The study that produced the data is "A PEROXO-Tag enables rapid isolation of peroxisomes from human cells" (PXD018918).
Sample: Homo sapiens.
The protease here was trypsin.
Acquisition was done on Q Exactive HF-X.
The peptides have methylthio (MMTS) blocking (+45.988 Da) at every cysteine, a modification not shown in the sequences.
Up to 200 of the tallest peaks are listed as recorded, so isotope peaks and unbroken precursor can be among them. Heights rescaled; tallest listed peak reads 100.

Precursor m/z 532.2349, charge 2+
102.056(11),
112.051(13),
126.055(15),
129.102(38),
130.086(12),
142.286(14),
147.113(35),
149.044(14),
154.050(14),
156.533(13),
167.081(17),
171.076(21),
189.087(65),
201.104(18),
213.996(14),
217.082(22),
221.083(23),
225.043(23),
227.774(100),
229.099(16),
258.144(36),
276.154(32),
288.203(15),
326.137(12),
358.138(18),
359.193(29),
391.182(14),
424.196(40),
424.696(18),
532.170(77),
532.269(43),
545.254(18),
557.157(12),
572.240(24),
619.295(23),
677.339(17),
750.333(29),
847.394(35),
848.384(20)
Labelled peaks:
102.056 imm E
129.102 y1-H2O
130.086 y1-NH3
147.113 y1
189.087 a2
217.082 b2
258.144 y2-H2O
276.154 y2
391.182 y3
424.196 y7(2+)
424.696 y7(2+) isotope
572.240 PMEVD internal
619.295 y5
750.333 y6
847.394 y7
Best candidate: SEPMEVDEK (confidence 99%)
Mods: none; Elemental formula: C43H70N10O19S; Calculated mass: 1062.4539 Da; Explained intensity: 43%; Cleavages seen: 6 of 8; From protein: CREB-binding protein (CREBBP, Q92793); Measured neutral mass: 1062.455 Da; Stretches of unproven order: S1-E2, E5-V6